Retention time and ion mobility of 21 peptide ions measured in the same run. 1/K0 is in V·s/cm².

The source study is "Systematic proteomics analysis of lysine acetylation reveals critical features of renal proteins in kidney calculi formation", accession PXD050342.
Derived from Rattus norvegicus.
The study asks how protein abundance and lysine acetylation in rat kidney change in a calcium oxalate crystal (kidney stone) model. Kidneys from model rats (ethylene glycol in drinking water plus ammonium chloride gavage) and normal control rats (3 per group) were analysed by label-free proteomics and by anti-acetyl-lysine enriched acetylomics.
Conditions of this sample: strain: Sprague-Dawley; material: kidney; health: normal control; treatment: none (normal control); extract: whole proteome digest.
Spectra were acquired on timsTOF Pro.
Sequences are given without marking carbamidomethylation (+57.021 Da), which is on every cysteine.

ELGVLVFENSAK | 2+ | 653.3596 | 62.5 min | 0.991
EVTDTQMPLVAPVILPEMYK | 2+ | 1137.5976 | 81.0 min | 1.274
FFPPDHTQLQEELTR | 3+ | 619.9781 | 50.5 min | 0.863
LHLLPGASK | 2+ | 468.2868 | 28.7 min | 0.832
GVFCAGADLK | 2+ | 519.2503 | 33.4 min | 0.868
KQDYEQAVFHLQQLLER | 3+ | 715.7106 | 73.4 min | 0.979
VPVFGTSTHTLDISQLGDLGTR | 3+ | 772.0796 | 73.2 min | 0.972
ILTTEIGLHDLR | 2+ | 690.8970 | 49.1 min | 1.057
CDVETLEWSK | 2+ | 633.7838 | 39.3 min | 0.951
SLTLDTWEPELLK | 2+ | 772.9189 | 78.3 min | 1.082
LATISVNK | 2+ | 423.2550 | 20.2 min | 0.778
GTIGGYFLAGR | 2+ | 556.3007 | 52.5 min | 0.920
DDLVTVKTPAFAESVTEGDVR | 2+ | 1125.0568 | 73.8 min | 1.279
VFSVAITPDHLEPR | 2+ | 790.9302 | 53.7 min | 1.119
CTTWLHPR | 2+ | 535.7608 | 20.1 min | 0.907
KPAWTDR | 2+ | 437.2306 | 8.7 min | 0.801
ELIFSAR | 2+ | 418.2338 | 38.2 min | 0.802
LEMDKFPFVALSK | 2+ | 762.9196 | 72.9 min | 1.055
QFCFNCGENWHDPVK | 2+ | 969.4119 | 46.9 min | 1.155
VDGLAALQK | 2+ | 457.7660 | 30.5 min | 0.816
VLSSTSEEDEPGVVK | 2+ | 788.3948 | 22.9 min | 1.047